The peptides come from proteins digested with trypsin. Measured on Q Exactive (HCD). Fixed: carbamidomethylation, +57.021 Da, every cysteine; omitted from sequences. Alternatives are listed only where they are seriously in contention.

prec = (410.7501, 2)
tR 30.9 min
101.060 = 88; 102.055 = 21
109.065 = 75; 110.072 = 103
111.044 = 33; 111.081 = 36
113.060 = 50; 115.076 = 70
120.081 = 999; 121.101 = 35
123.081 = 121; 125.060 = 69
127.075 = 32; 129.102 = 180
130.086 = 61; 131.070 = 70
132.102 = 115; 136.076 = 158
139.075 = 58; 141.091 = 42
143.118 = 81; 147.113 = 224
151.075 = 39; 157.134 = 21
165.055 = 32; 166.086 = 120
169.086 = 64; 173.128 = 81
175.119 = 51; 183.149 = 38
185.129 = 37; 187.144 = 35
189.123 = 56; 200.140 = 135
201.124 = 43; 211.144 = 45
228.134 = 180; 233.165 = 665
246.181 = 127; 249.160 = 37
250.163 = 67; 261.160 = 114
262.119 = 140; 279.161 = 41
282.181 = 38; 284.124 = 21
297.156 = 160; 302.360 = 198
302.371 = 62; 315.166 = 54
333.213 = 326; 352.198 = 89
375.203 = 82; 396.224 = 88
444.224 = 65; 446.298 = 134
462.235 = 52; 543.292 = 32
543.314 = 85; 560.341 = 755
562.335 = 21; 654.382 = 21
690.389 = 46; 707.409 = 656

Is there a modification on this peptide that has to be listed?
The answer is no.

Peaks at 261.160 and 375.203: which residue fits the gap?
A residue mass of 114.043, that of asparagine (N), matches the observed gap of 114.043.

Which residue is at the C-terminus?
Lysine, symbol K.

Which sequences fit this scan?
LFNISVK
Probability correct: 99%

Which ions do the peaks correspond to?
m/z 120.081: imm F
m/z 129.102: y1-H2O
m/z 130.086: y1-NH3
m/z 147.113: y1
m/z 173.128: int(IS-CO)
m/z 200.140: int(NI-CO)
m/z 201.124: int(IS)
m/z 228.134: int(NI)
m/z 233.165: a2
m/z 246.181: y2
m/z 261.160: b2
m/z 262.119: int(FN)
m/z 297.156: int(NIS-H2O)
m/z 315.166: int(NIS)
m/z 333.213: y3
m/z 375.203: b3
m/z 446.298: y4
m/z 462.235: int(FNIS)
m/z 543.314: y5-NH3
m/z 560.341: y5
m/z 690.389: y6-NH3
m/z 707.409: y6